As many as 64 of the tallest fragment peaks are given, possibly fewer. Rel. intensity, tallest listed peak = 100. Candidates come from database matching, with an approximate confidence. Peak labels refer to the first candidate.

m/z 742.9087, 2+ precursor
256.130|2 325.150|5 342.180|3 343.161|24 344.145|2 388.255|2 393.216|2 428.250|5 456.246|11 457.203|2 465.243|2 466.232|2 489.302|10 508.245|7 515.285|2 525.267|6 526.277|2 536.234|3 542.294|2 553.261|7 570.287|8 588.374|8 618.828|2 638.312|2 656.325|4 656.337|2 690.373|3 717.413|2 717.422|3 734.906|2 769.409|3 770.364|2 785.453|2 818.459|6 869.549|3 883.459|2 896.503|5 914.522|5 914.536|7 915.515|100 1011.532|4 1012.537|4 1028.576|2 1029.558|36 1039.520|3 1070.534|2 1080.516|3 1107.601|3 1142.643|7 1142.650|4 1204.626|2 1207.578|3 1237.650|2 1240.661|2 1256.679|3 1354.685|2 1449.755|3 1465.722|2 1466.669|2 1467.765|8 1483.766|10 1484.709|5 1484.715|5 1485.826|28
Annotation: b3-H2O 325.150, b3 343.161, y3 388.255, a4 428.250, b4 456.246, y4 489.302, y9^2 515.285, a5 542.294, b5-NH3 553.261, b5 570.287, y5 588.374, PTQ[+0.9840]VTQ internal 656.325, y6 717.413, y7 818.459, y8 915.515, y9-NH3 1012.537, y9 1029.558, b10-NH3 1080.516, y10 1142.643, y11 1256.679
Candidate: DLNLNPTQ[+0.9840]VTQIK
Assignment confidence: almost certain, 99%
Alternative assignments: none found
Monoisotopic mass: 1483.7882 Da
Precursor error: +9.8 ppm
Share of listed intensity explained: 60%
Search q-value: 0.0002
Neutral mass: 1483.803 Da

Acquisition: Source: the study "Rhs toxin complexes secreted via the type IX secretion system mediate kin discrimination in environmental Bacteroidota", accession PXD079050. The material is from Chryseobacterium nematophagum. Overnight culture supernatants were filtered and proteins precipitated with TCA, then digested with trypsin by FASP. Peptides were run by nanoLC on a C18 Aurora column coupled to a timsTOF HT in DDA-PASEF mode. Experimental condition: material: culture supernatant (secreted proteins); time: overnight culture; extract: TCA precipitation. Digestion protease: trypsin. Acquired on timsTOF HT.